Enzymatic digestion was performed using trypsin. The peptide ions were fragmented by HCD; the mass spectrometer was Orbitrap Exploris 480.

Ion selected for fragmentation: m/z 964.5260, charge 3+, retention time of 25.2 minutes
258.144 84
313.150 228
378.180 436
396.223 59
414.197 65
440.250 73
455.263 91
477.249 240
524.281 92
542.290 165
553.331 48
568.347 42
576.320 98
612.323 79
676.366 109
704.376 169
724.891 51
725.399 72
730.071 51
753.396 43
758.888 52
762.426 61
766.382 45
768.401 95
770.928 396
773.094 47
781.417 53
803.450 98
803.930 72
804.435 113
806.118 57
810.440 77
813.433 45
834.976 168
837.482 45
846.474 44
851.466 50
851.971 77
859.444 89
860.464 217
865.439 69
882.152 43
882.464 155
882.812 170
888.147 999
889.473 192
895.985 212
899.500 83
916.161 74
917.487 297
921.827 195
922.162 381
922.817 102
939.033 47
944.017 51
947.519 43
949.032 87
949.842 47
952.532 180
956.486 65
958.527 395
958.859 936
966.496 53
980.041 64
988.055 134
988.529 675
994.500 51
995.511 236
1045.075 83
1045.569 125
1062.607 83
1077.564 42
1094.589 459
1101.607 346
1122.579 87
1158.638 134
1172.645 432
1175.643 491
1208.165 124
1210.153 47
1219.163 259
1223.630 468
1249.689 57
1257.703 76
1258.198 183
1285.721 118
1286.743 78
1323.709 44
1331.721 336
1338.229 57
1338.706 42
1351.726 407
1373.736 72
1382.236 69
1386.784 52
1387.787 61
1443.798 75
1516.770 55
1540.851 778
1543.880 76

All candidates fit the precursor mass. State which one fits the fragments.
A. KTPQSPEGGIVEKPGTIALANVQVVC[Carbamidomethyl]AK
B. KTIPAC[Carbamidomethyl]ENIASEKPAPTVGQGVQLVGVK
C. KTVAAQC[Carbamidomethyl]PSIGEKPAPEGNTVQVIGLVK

A = KTPQSPEGGIVEKPGTIALANVQVVC[Carbamidomethyl]AK.

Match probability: 0.99
Marked peaks: 378.180 -> y3 | 477.249 -> y4 | 576.320 -> y5 | 704.376 -> y6 | 803.450 -> y7 | 917.487 -> y8 | 988.529 -> y9 | 1101.607 -> y10 | 1172.645 -> y11 | 1285.721 -> y12 | 1386.784 -> y13 | 1443.798 -> y14 | 1540.851 -> y15 | 770.928 -> y15^2+ | 834.976 -> y16^2+ | 899.500 -> y17^2+ | 949.032 -> y18^2+ | 1062.607 -> y21^2+ | 1175.643 -> y23^2+ | 1219.163 -> y24^2+ | 1331.721 -> y26^2+ | 888.147 -> y26^3+ | 1382.236 -> y27^2+ | 921.827 -> y27^3+ | 455.263 -> b4 | 542.290 -> b5 | 768.401 -> b7 | 995.511 -> b10 | 1094.589 -> b11 | 1223.630 -> b12 | 612.323 -> b12^2+ | 1351.726 -> b13 | 676.366 -> b13^2+ | 724.891 -> b14^2+ | 753.396 -> b15^2+ | 803.930 -> b16^2+ | 860.464 -> b17^2+ | 895.985 -> b18^2+ | 952.532 -> b19^2+ | 988.055 -> b20^2+ | 1045.075 -> b21^2+ | 1158.638 -> b23^2+ | 1208.165 -> b24^2+ | 1257.703 -> b25^2+ | 762.426 -> y15-NH3^2+ | 1210.153 -> y24-H2O^2+ | 1373.736 -> y27-NH3^2+ | 524.281 -> b5-H2O | 1077.564 -> b11-NH3 | 851.466 -> b17-H2O^2+ | 944.017 -> b19-NH3^2+ | 958.527 -> p-H2O^3+ | 958.859 -> p-NH3^3+ | 258.144 -> int(EK) | 313.150 -> int(PQS) | 414.197 -> int(TPQS) | 440.250 -> int(PGTIA) | 725.399 -> b14^2+ 13C | 804.435 -> b16^2+ 13C | 851.971 -> b17-H2O^2+ 13C | 922.162 -> y27^3+ 13C | 1045.569 -> b21^2+ 13C | 1258.198 -> b25^2+ 13C | 1387.787 -> y13 13C